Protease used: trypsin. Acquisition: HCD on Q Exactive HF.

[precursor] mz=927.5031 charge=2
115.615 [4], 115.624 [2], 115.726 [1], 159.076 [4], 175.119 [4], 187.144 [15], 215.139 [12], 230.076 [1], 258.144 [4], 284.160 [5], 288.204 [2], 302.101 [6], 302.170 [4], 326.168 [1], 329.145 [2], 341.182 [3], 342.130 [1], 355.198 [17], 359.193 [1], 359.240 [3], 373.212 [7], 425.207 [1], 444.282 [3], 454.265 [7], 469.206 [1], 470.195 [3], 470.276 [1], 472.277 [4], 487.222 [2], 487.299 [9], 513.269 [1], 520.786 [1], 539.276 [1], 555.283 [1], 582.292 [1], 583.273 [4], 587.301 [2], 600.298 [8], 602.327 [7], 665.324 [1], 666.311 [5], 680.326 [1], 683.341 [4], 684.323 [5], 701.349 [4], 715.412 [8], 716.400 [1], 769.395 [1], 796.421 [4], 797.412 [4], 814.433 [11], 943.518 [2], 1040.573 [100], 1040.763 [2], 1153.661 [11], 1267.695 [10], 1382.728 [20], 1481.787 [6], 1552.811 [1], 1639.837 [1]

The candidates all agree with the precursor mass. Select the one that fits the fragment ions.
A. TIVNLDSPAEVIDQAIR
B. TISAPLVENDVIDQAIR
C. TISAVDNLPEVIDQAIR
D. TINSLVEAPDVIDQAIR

Answer: C, TISAVDNLPEVIDQAIR. Matched b and y ions by option: 9 for A, 12 for B, 22 for C and 8 for D.

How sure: 99%
Fragment annotation: 159.076 internal SA, 175.119 y1, 187.144 a2, 215.139 b2, 230.076 internal DN, 258.144 internal SAV, 284.160 b3-H2O, 288.204 y2, 302.170 b3, 326.168 internal PEV, 329.145 internal VDN, 355.198 b4-H2O, 359.240 y3, 373.212 b4, 444.282 a5, 454.265 b5-H2O, 470.276 y4-NH3, 472.277 b5, 487.299 y4, 520.786 y9(2+), 587.301 b6, 602.327 y5, 683.341 b7-H2O, 684.323 b7-NH3, 701.349 b7, 715.412 y6, 796.421 b8-H2O, 797.412 b8-NH3, 814.433 b8, 943.518 y8, 1040.573 y9, 1153.661 y10, 1267.695 y11, 1382.728 y12, 1481.787 y13, 1552.811 y14, 1639.837 y15